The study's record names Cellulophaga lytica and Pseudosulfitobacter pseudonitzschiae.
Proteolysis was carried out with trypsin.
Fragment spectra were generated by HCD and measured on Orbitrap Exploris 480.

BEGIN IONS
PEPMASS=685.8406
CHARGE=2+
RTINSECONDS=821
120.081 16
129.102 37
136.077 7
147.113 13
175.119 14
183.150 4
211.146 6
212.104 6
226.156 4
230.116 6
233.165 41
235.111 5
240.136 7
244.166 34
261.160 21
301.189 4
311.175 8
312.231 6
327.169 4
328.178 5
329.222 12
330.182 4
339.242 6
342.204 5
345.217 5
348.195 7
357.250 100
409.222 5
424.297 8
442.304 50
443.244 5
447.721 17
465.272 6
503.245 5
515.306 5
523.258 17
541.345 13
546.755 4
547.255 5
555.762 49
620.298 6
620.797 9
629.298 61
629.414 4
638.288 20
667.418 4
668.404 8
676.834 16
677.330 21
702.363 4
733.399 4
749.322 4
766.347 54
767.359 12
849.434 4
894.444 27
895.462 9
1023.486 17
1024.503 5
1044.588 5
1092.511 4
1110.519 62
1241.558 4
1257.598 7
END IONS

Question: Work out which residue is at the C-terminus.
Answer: Arginine, symbol R.

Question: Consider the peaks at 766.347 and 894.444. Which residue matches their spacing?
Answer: A gap of 128.097 fits lysine (K), residue mass 128.095.

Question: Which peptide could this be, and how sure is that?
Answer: IFSEKQDNAYR, 99%

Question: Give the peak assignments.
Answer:
- y9, 1110.519
- y10++, 629.298
- y6, 766.347
- y9++, 555.762
- a2, 233.165
- y7, 894.444
- precursor-NH3++, 677.330
- b2, 261.160
- y5, 638.288
- y4, 523.258
- y8, 1023.486
- y7++, 447.721
- imm(F), 120.081
- precursor-H2O++, 676.834
- y1, 175.119
- y10-H2O++ isotope, 620.797
- b3, 348.195
- y10, 1257.598
- imm(Y), 136.077
- y10-H2O++, 620.298
- y9-NH3++, 547.255
- y3, 409.222
- y8-H2O++, 503.245
- y9-H2O, 1092.511
- y6-NH3, 749.322
- b3-H2O, 330.182
- y9-H2O++, 546.755
- b6, 733.399

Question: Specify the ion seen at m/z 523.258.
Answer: m/z 523.258 corresponds to y4, i.e. the last 4 residues (NAYR), charge 1+.

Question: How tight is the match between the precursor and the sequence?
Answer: Since the calculated m/z is 685.8386, the error works out to +2.9 ppm.

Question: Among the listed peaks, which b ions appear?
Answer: b2, b3 and b6.

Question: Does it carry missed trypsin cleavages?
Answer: Yes, 1; the enzyme did not cut after K5.